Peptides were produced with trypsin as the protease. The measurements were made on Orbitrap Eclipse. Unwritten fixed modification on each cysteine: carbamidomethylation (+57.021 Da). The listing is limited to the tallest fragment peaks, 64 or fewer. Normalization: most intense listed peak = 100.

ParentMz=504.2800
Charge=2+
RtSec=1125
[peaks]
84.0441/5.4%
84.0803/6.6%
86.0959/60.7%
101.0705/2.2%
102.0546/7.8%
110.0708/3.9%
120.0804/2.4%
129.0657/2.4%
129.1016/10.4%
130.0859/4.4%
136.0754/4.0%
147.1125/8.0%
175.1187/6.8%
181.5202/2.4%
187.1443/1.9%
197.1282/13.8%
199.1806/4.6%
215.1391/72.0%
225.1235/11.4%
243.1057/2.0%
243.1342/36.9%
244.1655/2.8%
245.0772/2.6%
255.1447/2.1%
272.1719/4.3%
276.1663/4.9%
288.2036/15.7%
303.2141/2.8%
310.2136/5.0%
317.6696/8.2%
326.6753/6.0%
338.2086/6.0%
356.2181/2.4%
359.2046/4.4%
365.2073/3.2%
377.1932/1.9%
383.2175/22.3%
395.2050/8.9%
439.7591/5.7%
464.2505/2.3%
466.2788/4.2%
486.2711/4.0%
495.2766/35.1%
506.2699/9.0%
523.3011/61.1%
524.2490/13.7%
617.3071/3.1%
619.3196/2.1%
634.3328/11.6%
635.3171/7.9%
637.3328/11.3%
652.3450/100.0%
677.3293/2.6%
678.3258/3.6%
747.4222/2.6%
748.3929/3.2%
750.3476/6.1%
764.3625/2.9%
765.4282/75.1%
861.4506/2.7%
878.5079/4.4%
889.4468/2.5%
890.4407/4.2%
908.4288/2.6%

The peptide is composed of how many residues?
Residue count: 8.

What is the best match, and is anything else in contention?
ELIEGYRK
Confidence: 99%
Also possible: nothing close

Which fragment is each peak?
84.0441 immonium E-H2O, 84.0803 immonium K-NH3, 86.0959 immonium L/I, 102.0546 a(1), 129.1016 y(1)-H2O, 130.0859 y(1)-NH3, 136.0754 immonium Y, 147.1125 y(1), 215.1391 a(2), 225.1235 b(2)-H2O, 243.1342 b(2), 303.2141 y(2), 317.6696 y(5)-H2O²⁺, 326.6753 y(5)²⁺, 338.2086 b(3)-H2O, 356.2181 b(3), 377.1932 int. GYR, 383.2175 y(6)²⁺, 439.7591 y(7)²⁺, 466.2788 y(3), 495.2766 precursor-H2O²⁺, 506.2699 y(4)-NH3, 523.3011 y(4), 634.3328 y(5)-H2O, 635.3171 y(5)-NH3, 652.3450 y(5), 747.4222 y(6)-H2O, 748.3929 y(6)-NH3, 765.4282 y(6), 861.4506 b(7), 878.5079 y(7)